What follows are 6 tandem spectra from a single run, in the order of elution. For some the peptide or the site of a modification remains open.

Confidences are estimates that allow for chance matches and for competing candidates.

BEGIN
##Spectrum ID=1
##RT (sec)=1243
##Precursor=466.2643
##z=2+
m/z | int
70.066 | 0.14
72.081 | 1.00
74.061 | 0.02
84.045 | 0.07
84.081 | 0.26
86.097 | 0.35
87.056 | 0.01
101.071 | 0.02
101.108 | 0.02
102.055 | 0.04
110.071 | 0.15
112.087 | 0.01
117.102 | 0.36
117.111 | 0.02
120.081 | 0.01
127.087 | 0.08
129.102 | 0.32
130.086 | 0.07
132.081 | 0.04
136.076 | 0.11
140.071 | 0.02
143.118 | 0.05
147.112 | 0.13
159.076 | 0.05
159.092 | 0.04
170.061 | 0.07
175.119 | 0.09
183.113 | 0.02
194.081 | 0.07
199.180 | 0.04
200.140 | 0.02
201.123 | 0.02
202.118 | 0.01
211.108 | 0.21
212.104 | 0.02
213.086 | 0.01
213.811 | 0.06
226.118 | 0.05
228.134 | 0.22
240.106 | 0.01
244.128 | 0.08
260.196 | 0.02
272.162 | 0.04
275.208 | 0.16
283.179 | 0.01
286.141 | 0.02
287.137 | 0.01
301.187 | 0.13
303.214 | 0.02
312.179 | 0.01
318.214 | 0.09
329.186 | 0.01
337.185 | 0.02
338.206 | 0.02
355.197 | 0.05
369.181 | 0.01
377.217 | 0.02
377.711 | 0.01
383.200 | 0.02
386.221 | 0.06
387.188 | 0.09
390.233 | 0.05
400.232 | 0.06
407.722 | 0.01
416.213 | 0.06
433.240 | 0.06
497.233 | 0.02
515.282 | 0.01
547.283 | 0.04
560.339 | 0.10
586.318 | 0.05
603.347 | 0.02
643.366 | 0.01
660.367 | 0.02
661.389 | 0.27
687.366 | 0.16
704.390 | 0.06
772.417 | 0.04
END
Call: VQTGIDK[Carbamyl]K (prob. 0.85)
Calculated mass: 930.5134 Da
Bond coverage: 5 of 7
Observed mass: 930.514 Da
What each peak is:
ion	m/z
imm V	72.081
imm L/I	86.097
y1-H2O	129.102
imm K-NH3	84.081
b2	228.134
b2-NH3	211.108
y6-NH3	687.366
y1	147.112
a3	301.187
y2	318.214
internal-TGID	387.188
y1-NH3	130.086
imm Q-NH3	84.045
y3	433.240
y6	704.390
y3-NH3	416.213
y5-NH3	586.318
internal-TG	159.076
internal-TGI	272.162
y5	603.347
imm T	74.061
imm Q	101.071
a2	200.140
imm K	101.108
internal-GID	286.141
internal-DK[Carbamyl]	287.137
y7-H2O 2+	407.722

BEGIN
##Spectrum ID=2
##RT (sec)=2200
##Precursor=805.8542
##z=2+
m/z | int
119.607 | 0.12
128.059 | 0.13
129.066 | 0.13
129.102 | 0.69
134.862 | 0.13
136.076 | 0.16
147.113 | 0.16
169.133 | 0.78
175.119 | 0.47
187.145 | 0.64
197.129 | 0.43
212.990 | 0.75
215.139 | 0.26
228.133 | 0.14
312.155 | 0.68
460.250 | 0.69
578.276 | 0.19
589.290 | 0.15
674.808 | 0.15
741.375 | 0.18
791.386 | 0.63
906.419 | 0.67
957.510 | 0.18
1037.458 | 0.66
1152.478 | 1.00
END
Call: SSSPVDMDTTEPTSR selected as M+1 (prob. 0.99)
Calculated mass: 1608.6937 Da
Bond coverage: 8 of 14
Observed mass: 1609.694 Da (M+1 peak)
What each peak is:
ion	m/z
y10	1152.478
internal-PV-CO	169.133
y4	460.250
internal-PVD	312.155
y8	906.419
y9	1037.458
y7	791.386
y1	175.119
internal-PV	197.129
y12 2+	674.808
y5	589.290

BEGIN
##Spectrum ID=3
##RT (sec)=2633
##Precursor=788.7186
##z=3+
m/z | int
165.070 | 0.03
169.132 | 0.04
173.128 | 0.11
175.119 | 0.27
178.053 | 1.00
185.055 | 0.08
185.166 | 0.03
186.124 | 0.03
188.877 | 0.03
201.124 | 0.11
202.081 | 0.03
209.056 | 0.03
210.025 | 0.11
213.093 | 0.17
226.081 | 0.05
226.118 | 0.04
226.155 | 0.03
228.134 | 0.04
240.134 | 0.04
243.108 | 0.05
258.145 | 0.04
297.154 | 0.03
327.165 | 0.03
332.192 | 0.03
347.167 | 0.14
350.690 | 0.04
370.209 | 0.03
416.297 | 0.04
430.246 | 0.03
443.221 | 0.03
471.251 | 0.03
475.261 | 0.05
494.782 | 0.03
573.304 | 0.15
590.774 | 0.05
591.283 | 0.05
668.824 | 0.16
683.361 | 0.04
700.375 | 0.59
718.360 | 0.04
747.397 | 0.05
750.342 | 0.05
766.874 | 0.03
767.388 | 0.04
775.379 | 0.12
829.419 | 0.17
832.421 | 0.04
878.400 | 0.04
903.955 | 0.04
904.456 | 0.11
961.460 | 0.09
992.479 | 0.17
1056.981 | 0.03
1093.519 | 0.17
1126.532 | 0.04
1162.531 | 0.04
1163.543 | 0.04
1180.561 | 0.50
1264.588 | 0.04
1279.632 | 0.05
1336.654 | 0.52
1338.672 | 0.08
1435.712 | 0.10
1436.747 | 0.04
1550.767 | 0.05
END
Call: ISNQN[Deamidated]GSLNVGVSTYEPQKGDR (prob. 0.75); or ISNQNGSLN[Deamidated]VGVSTYEPQKGDR (prob. 0.20)
Observed mass: 2363.134 Da
What each peak is for the first candidate:
ion	m/z
y6	700.375
y12	1336.654
y10	1180.561
y1	175.119
y9	1093.519
y8	992.479
y7	829.419
y12 2+	668.824
y3	347.167
y14 2+	775.379
a2	173.128
b2	201.124
y13	1435.712
y18 2+	961.460
y11	1279.632
internal-NQ	243.108
y10 2+	590.774
y4	475.261
y13 2+	718.360
internal-GSL	258.145
y6 2+	350.690
y10-NH3	1163.543
internal-PQ	226.118
y10-H2O	1162.531
y17 2+	903.955
internal-LN	228.134
internal-GSL-H2O	240.134
y14-NH3 2+	766.874
internal-SN	202.081
internal-NVGV	370.209
b4	443.221
b3-H2O	297.154
internal-KG	186.124

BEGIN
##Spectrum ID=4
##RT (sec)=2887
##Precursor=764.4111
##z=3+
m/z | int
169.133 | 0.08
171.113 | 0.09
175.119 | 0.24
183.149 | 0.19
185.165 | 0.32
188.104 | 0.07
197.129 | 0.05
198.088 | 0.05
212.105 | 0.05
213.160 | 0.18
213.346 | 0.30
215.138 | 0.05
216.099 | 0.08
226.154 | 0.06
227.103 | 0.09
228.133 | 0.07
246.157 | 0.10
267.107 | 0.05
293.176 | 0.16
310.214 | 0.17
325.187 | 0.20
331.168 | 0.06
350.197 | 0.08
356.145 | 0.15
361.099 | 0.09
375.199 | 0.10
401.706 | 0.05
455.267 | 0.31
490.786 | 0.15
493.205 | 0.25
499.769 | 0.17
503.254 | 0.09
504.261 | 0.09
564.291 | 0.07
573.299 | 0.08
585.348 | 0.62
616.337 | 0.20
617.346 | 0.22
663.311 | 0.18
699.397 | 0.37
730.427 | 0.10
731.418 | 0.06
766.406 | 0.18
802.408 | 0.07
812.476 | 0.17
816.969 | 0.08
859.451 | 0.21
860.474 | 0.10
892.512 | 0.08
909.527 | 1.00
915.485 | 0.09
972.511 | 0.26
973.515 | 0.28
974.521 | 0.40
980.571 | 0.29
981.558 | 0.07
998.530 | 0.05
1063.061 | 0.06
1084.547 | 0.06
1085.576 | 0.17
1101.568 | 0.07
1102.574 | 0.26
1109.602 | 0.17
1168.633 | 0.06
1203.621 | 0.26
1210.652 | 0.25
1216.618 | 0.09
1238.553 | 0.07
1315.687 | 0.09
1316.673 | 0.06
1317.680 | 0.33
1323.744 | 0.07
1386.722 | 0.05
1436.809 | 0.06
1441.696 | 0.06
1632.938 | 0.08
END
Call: VQLIMQDLGEVEDEIFKKR selected as M+1 (prob. 0.30)
Observed mass: 2290.211 Da (M+1 peak)
What each peak is:
ion	m/z
b5	585.348
y1	175.119
b2	228.133
b9	998.530

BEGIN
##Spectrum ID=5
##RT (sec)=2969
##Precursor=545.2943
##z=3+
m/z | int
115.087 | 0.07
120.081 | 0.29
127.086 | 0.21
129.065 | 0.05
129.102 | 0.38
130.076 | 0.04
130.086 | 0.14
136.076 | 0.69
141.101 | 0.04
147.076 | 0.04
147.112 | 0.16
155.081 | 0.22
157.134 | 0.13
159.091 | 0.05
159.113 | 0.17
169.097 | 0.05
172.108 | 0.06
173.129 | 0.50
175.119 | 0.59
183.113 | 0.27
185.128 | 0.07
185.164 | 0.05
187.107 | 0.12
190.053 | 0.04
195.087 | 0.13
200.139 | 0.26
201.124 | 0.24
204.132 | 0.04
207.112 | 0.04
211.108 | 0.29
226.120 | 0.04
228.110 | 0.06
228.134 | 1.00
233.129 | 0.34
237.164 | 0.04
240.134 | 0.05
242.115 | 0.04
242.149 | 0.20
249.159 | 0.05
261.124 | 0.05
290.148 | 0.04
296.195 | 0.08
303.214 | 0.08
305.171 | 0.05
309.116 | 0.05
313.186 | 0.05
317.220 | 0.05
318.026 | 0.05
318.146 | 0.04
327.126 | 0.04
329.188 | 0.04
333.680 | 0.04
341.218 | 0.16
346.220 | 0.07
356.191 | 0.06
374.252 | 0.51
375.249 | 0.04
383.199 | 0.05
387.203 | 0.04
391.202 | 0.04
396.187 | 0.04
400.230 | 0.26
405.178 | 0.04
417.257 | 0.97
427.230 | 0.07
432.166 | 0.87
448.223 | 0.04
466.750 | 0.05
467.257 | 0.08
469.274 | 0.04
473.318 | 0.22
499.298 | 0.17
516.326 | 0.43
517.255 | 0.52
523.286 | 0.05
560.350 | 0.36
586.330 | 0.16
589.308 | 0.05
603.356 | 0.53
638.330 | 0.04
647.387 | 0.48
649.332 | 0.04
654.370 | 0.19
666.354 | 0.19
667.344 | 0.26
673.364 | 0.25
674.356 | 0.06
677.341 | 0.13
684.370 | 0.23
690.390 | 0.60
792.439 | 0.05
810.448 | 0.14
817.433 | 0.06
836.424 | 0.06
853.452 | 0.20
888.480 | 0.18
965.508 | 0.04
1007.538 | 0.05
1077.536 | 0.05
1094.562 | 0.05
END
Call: LNIQASGPYSSVAK[Carbamyl]R (prob. 0.90)
Calculated mass: 1632.8584 Da
Bond coverage: 12 of 14
Observed mass: 1632.861 Da
What each peak is:
ion	m/z
b2	228.134
y3	417.257
imm Y	136.076
y6	690.390
y1	175.119
y5	603.356
y4	516.326
internal-PY-CO	233.129
b2-NH3	211.108
b7-NH3	667.344
y3-NH3	400.230
a2	200.139
y6-NH3	673.364
b7	684.370
internal-GP	155.081
internal-GP-CO	127.086
y7	853.452
internal-IQ	242.149
b7-H2O	666.354
y4-NH3	499.298
internal-SV-CO	159.113
y5-NH3	586.330
b3	341.218
internal-SV	187.107
y2	346.220
y7 2+	427.230
y7-NH3	836.424
parent 2+	817.433
internal-NIQ	356.191
internal-IQA	313.186
y10-NH3	1077.536
internal-SV-H2O	169.097
b5-NH3	523.286
internal-PY	261.124
y8-H2O 2+	466.750
y10	1094.562
y12-H2O 2+	638.330
internal-GPY	318.146
b4	469.274
internal-SGP	242.115
internal-SGPY	405.178

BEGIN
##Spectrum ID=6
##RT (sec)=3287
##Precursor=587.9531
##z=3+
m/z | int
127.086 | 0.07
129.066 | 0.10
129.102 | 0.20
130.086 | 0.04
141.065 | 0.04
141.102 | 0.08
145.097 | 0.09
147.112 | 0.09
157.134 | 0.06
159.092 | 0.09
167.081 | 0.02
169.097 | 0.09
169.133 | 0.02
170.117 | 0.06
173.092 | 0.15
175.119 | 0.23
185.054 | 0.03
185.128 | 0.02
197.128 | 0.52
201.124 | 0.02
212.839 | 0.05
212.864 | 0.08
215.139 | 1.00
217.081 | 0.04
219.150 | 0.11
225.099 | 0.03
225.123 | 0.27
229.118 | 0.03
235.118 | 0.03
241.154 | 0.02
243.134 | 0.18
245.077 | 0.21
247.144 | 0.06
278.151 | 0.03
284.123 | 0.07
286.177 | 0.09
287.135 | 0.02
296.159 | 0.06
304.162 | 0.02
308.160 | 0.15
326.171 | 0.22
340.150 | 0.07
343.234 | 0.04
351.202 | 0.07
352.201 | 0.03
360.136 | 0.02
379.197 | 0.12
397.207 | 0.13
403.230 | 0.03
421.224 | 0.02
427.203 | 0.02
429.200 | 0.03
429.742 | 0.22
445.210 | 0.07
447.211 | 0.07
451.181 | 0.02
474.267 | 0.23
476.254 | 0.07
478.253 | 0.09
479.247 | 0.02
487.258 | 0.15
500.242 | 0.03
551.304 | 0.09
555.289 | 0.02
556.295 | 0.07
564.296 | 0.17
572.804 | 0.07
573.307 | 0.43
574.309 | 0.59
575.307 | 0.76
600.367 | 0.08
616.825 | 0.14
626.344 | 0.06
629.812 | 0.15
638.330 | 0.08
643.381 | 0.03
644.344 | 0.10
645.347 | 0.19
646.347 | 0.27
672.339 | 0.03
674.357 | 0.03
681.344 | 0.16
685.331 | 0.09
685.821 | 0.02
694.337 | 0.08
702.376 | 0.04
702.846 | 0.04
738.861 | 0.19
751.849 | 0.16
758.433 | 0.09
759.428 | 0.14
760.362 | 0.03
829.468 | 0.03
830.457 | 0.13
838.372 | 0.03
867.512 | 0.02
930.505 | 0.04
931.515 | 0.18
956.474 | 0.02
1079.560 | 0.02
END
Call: ELDEMK[Carbamyl]DRLDAVER (prob. 0.90)
Calculated mass: 1760.8363 Da
Bond coverage: 11 of 13
Observed mass: 1760.837 Da
What each peak is:
ion	m/z
a2	215.139
b2-H2O	225.123
y1	175.119
y4	474.267
y7 2+	429.742
b2	243.134
y9-NH3 2+	564.296
y12-NH3 2+	751.849
y10-NH3 2+	629.812
y8 2+	487.258
y8-H2O 2+	478.253
y11-NH3 2+	694.337
y10 2+	638.330
y9 2+	572.804
b3-H2O	340.150
y6	702.376
y11 2+	702.846
y3	403.230
internal-DRLD	500.242
y12 2+	760.362
y8-NH3	956.474
y2-NH3	287.135
y2	304.162
y7-NH3 2+	421.224

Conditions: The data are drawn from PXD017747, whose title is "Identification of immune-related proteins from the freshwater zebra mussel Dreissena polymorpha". The sample is from Dreissena polymorpha. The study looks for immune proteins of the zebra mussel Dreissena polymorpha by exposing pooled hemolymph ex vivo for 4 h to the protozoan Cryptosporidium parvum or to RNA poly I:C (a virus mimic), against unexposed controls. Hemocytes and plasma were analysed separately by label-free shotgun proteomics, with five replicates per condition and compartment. The peptides come from proteins digested with trypsin. Acquired on Q Exactive HF.